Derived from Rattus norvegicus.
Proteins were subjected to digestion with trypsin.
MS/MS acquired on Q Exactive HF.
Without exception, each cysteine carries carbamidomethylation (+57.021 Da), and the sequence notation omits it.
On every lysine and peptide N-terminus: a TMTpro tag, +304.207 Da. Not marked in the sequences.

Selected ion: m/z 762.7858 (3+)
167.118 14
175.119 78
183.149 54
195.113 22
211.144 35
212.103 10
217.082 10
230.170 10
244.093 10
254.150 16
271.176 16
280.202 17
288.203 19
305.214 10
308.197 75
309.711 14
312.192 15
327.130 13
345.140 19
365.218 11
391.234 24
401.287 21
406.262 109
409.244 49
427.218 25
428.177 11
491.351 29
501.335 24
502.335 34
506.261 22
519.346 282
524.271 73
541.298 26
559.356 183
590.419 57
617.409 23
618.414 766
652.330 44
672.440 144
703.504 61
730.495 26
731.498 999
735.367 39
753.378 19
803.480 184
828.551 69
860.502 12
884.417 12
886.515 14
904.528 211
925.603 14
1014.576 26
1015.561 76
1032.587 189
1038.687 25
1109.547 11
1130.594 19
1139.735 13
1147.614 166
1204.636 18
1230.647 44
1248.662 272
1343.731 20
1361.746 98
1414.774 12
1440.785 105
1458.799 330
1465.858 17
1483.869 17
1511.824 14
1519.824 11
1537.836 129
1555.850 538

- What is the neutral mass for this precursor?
  2285.336 Da, from (m/z − 1.00728) × 3.

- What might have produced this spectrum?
  TIVLPPLTDQTMIGTLLR (confidence 99%)

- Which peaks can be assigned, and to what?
  167.118 (PP-CO internal) | 175.119 (y1) | 183.149 (LP-CO internal) | 195.113 (PP internal) | 211.144 (LP internal) | 217.082 (TD internal) | 244.093 (DQ internal) | 271.176 (y2-NH3) | 288.203 (y2) | 305.214 (intact tag) | 308.197 (LPP internal) | 312.192 (PLT internal) | 327.130 (TDQ-H2O internal) | 345.140 (TDQ internal) | 401.287 (y3) | 406.262 (b1) | 409.244 (PPLT internal) | 427.218 (PLTD internal) | 491.351 (a2) | 501.335 (b2-H2O) | 502.335 (y4) | 519.346 (b2) | 524.271 (PPLTD internal) | 559.356 (y5) | 590.419 (a3) | 618.414 (b3) | 652.330 (PPLTDQ internal) | 672.440 (y6) | 703.504 (a4) | 731.498 (b4) | 803.480 (y7) | 828.551 (b5) | 886.515 (y8-H2O) | 904.528 (y8) | 925.603 (b6) | 1014.576 (y9-H2O) | 1015.561 (y9-NH3) | 1032.587 (y9) | 1038.687 (b7) | 1130.594 (y10-NH3) | 1139.735 (b8) | 1147.614 (y10) | 1230.647 (y11-H2O) | 1248.662 (y11) | 1343.731 (y12-H2O) | 1361.746 (y12) | 1440.785 (y13-H2O) | 1458.799 (y13) | 1465.858 (b11-H2O) | 1483.869 (b11) | 1537.836 (y14-H2O) | 1555.850 (y14)

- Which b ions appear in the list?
  b1, b2, b3, b4, b5, b6, b7, b8 and b11.

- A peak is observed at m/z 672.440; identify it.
  The peak at m/z 672.440 comes from y6, that is, the last 6 residues (IGTLLR), charge 1+.